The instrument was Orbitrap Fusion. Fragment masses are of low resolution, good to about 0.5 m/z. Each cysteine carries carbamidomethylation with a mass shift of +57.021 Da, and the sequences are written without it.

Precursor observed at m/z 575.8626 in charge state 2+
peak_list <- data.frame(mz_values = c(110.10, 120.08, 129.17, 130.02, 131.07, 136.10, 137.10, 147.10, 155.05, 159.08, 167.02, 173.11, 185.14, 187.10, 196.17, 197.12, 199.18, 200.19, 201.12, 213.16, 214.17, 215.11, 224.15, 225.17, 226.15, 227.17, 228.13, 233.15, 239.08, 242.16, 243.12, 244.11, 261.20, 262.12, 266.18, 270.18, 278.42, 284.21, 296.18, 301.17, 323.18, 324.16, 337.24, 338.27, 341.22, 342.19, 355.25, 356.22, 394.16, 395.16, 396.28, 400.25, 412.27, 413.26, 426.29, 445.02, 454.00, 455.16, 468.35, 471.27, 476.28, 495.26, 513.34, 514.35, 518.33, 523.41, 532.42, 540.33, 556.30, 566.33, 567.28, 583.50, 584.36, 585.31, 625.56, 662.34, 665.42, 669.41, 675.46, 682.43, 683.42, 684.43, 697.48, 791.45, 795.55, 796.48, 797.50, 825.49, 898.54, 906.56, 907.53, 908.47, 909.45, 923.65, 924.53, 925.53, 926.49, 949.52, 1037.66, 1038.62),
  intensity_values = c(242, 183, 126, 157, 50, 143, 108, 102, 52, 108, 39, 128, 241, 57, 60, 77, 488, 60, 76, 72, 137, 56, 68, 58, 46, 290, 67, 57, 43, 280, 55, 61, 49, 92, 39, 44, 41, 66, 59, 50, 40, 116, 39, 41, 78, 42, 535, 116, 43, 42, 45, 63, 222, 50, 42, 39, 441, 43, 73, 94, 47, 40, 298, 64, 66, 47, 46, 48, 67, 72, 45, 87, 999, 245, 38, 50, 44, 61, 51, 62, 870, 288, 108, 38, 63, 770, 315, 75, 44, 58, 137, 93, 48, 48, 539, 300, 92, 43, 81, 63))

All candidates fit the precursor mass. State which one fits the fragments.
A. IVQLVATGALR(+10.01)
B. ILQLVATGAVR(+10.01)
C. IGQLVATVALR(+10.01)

Option: B; peptide: ILQLVATGAVR(+10.01).

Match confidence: secure, 99%
Peak labels: y1 (185.14), a2 (199.18), b2 (227.17), y2-H2O (266.18), y2 (284.21), y3 or b3 (355.25), y4 (412.27), y4 13C (413.26), y9-H2O 2+ (454.00), b4 (468.35), y5-H2O (495.26), y5 (513.34), y5 13C (514.35), y6-H2O (566.33), y6 (584.36), y6 13C (585.31), y7-H2O (665.42), y7 (683.42), y7 13C (684.43), y8 (796.48), y8 13C (797.50), y9-H2O (906.56), y9-NH3 (907.53), y9-NH3 13C (908.47), y9 (924.53), y9 13C (925.53), b10-NH3 (949.52), y10 (1037.66), y10 13C (1038.62)